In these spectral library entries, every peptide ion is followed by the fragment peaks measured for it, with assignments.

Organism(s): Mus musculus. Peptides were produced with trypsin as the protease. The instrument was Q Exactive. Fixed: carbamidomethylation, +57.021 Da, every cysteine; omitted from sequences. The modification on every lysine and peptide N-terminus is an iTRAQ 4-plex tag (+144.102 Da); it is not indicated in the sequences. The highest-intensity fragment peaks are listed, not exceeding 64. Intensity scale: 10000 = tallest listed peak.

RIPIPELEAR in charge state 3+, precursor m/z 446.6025
- 110.0710|2163
- 120.0810|3050
- 136.0760|1354
- 145.1080|2823 = whole tag
- 149.0450|678
- 158.0920|1069 = y(1)-NH3
- 159.0920|465
- 163.1190|1633
- 175.1190|3889 = y(1)
- 183.1490|549
- 188.1510|1212
- 193.6540|828
- 198.1070|418
- 199.1080|728
- 207.6510|512 = b(2)(2+)
- 216.1460|6108
- 227.1030|1081
- 229.1290|459 = y(2)-NH3
- 234.1820|890
- 242.1800|1472
- 245.1240|599
- 246.1560|2857 = y(2)
- 256.1770|2030 = b(3)(2+)
- 271.1760|833
- 274.1520|1710
- 285.2120|942
- 291.2150|3696
- 292.1780|524
- 298.7220|3696
- 301.2110|429 = b(1)
- 303.2230|3197
- 306.1590|1075
- 312.7190|458 = b(4)(2+)
- 319.1920|2808
- 341.0180|857
- 342.0180|1970
- 343.0150|627
- 346.2040|544
- 347.1870|10000
- 348.2360|437
- 359.0280|608
- 359.2050|416
- 360.0290|1770
- 361.0260|504
- 361.1840|1496
- 372.2380|560
- 375.1980|522 = y(3)
- 397.2690|703 = b(2)-NH3
- 402.2450|536
- 404.2990|758
- 414.2940|411 = b(2)
- 418.2610|2987
- 419.2420|445
- 428.2620|537
- 456.2650|449
- 474.2750|416
- 485.3210|510
- 488.2820|1564 = y(4)
- 596.4370|1758 = a(4)
- 617.3260|1369 = y(5)
- 624.4320|913 = b(4)
- 649.3460|414
- 714.3790|3178 = y(6)
- 748.4010|814
Confidence: 90%

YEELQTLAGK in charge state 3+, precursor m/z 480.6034
- 101.0710|745 = imm Q
- 102.0550|206 = imm E
- 129.0660|215 = AG internal
- 136.0760|366 = imm Y
- 145.1080|4013 = whole tag
- 145.1130|1325
- 157.1330|252 = LA-CO internal
- 167.0820|524
- 175.1190|305
- 185.1280|192 = LA internal
- 187.1440|980 = TL-CO internal
- 195.0770|315
- 202.1300|190
- 212.1030|649
- 213.0870|318
- 215.1390|220 = TL internal
- 228.1820|259
- 230.1980|2314
- 235.1330|329
- 258.1930|4679
- 278.1750|217
- 280.1650|250
- 280.1780|230 = a(1)
- 287.2190|214
- 291.2140|2507 = y(1)
- 308.1730|1167 = b(1)
- 315.2150|938
- 333.2250|1970
- 346.2310|197
- 347.2350|222
- 348.2360|6879 = y(2)
- 386.2510|186
- 390.2820|240
- 409.2200|191 = a(2)
- 417.2700|391
- 418.2710|441
- 419.2730|10000 = y(3)
- 434.2890|552
- 437.2150|1683 = b(2)
- 445.7220|252
- 454.2780|183
- 457.2900|220
- 460.2810|281
- 462.2830|560
- 465.7570|258
- 488.2650|328
- 532.3580|1798 = y(4)
- 538.2630|967 = a(3)
- 564.2530|364
- 565.2560|428
- 566.2580|9391 = b(3)
- 592.2530|247
- 633.4050|1262 = y(5)
- 651.3470|778 = a(4)
- 661.3320|447 = b(4)-H2O
- 677.3380|209
- 678.3440|268
- 679.3420|4355 = b(4)
- 696.3690|1073
- 779.4050|442 = a(5)
- 807.4010|1801 = b(5)
- 864.4170|297
- 890.4370|1629 = b(6)-H2O
- 908.4490|404 = b(6)
Confidence: 99%